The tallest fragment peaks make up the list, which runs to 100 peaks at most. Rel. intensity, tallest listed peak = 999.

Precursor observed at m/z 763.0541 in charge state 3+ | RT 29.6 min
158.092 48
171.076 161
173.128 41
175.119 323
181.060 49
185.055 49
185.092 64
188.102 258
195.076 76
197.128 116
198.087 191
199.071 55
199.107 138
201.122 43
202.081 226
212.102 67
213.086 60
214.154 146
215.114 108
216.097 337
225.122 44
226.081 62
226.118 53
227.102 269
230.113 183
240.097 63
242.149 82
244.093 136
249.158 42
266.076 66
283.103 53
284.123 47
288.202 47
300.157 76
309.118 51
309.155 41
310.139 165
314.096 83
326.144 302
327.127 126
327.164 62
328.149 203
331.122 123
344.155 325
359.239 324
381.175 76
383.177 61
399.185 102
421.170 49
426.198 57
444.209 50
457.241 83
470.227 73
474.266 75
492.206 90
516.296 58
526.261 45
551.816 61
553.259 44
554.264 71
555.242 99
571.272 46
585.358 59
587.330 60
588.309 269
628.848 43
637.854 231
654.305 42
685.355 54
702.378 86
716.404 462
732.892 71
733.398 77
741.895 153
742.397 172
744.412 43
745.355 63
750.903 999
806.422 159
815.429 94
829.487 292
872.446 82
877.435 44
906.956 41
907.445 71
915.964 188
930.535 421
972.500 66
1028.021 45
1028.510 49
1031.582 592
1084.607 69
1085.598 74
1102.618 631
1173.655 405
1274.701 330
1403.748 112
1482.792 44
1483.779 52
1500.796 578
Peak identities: {"y1-NH3+": 158.092, "LS-CO internal": 173.128, "y1+": 175.119, "a2+": 188.102, "b2-H2O+": 198.087, "b2-NH3+": 199.071, "EP-CO internal": 199.107, "LS internal": 201.122, "SN internal": 202.081, "TQ-H2O internal": 212.102, "QL-CO internal": 214.154, "b2+": 216.097, "NE-H2O internal": 226.081, "EP internal": 227.102, "TQ internal": 230.113, "QL internal": 242.149, "NE internal": 244.093, "y2+": 288.202, "DAI internal": 300.157, "PET-H2O internal": 310.139, "b3-H2O+": 326.144, "b3-NH3+": 327.127, "PET internal": 328.149, "SNE internal": 331.122, "b3+": 344.155, "y3+": 359.239, "PETA internal": 399.185, "LSNE internal": 444.209, "b4+": 457.241, "PETAA internal": 470.227, "y4+": 474.266, "y9++": 516.296, "b5-H2O+": 526.261, "y10++": 551.816, "PETAAT internal": 571.272, "y11++": 587.330, "y5+": 588.309, "y12-H2O++": 628.848, "y12++": 637.854, "y13++": 702.378, "y6+": 716.404, "y14-H2O++": 741.895, "y14-H2O++ M+1": 742.397, "y14++": 750.903, "y15-H2O++": 806.422, "y15++": 815.429, "y7+": 829.487, "y16++": 872.446, "y17-H2O++": 906.956, "b17++": 907.445, "y17++": 915.964, "y8+": 930.535, "y18++": 972.500, "y19-NH3++": 1028.021, "y9+": 1031.582, "y10-H2O+": 1084.607, "y10-NH3+": 1085.598, "y10+": 1102.618, "y11+": 1173.655, "y12+": 1274.701, "y13+": 1403.748, "y14-H2O+": 1482.792, "y14-NH3+": 1483.779, "y14+": 1500.796}
Leading candidate: NTQLSNEPETAATTIKNDAIR
ID confidence: 0.99
Modifications: none | Error: -2.1 ppm | Share of listed intensity explained: 83% | Cleavages seen: 19 of 20 | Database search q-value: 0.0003 | Source protein: DUB-associated factor 1 (DUF1, Q99247) | Protein positions: 54-74 | Protein's organism: Saccharomyces cerevisiae | Neutral mass: 2286.140 Da

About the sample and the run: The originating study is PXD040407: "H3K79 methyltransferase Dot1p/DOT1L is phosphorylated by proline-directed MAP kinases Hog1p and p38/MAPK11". The analysed material came from Saccharomyces cerevisiae. The study maps sites on the H3K79 methyltransferase Dot1p that are phosphorylated by the MAP kinase Hog1p, using in vitro kinase assays with dead-kinase controls (Hog1p-K52R, Hog1p-D144A) to rule out co-purified kinases. This entry holds one run: Dot1p purified from a yeast hog1 slt2 double-knockout strain. Experimental condition: material: purified Dot1p protein (gel band). The proteins had been digested by trypsin. For these measurements the instrument was Q Exactive HF.